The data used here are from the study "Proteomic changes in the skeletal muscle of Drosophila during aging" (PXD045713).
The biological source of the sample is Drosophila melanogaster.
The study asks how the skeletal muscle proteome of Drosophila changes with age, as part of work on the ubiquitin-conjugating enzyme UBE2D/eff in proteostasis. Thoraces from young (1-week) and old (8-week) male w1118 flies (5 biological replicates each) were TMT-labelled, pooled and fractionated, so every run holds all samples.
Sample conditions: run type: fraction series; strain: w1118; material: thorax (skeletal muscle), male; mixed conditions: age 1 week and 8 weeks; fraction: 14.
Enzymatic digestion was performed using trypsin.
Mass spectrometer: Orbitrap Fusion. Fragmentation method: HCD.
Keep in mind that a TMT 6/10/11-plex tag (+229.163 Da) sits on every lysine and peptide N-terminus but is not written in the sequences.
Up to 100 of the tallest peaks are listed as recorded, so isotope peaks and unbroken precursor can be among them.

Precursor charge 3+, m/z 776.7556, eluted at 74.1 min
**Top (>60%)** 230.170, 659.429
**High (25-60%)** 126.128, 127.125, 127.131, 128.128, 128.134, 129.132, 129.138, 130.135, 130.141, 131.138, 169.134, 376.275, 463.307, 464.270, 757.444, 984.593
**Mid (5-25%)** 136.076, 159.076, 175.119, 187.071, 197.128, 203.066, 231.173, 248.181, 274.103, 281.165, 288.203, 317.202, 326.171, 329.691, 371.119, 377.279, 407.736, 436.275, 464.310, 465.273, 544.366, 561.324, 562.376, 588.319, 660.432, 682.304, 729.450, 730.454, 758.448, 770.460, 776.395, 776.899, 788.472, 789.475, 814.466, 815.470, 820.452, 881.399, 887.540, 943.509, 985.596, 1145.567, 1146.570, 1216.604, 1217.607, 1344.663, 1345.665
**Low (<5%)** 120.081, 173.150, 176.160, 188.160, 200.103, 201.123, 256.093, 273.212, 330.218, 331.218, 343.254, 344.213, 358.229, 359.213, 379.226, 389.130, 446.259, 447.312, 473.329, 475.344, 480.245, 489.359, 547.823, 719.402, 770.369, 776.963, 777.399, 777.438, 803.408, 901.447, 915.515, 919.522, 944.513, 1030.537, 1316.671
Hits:
* SFPPVGESDAQPVEPVSK: firm
Mods: only the fixed ones
Calculated monoisotopic mass: 2327.2415 Da
Error: +1.5 ppm
Share of listed intensity explained: 84%
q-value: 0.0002
Source protein: Protein nervous wreck (nwk, X2JAU8)
Protein positions: 868-885
Taxon: Drosophila melanogaster
Observed mass: 2327.245 Da
Order not shown by the fragments: P4-V5
Fragment matches:
* 120.081 = imm F
* 126.128 = reporter
* 127.125 = reporter
* 127.131 = reporter
* 128.128 = reporter
* 128.134 = reporter
* 129.132 = reporter
* 129.138 = reporter
* 130.135 = reporter
* 130.141 = reporter
* 131.138 = reporter
* 159.076 = GE-CO internal
* 169.134 = PV-CO internal
* 187.071 = GE internal
* 197.128 = PV internal
* 200.103 = AQ internal
* 203.066 = SD internal
* 230.170 = whole tag
* 231.173 = whole tag M+1
* 256.093 = GES-H2O internal
* 274.103 = GES internal
* 317.202 = b1
* 326.171 = PVE internal
* 330.218 = y4 2+
* 376.275 = y1
* 377.279 = y1 M+1
* 389.130 = GESD internal
* 436.275 = a2
* 446.259 = b2-H2O
* 463.307 = y2
* 464.270 = b2
* 464.310 = y2 M+1
* 465.273 = b2 M+1
* 480.245 = PPVGE internal
* 544.366 = y3-H2O
* 547.823 = y8-H2O 2+
* 561.324 = b3
* 562.376 = y3
* 659.429 = y4
* 660.432 = y4 M+1
* 729.450 = a5
* 730.454 = a5 M+1
* 757.444 = b5
* 758.448 = b5 M+1
* 770.460 = y5-H2O
* 788.472 = y5
* 789.475 = y5 M+1
* 814.466 = b6
* 815.470 = b6 M+1
* 887.540 = y6
* 915.515 = a7
* 943.509 = b7
* 944.513 = b7 M+1
* 984.593 = y7
* 985.596 = y7 M+1
* 1030.537 = b8
* 1145.567 = b9
* 1146.570 = b9 M+1
* 1216.604 = b10
* 1217.607 = b10 M+1
* 1316.671 = a11
* 1344.663 = b11
* 1345.665 = b11 M+1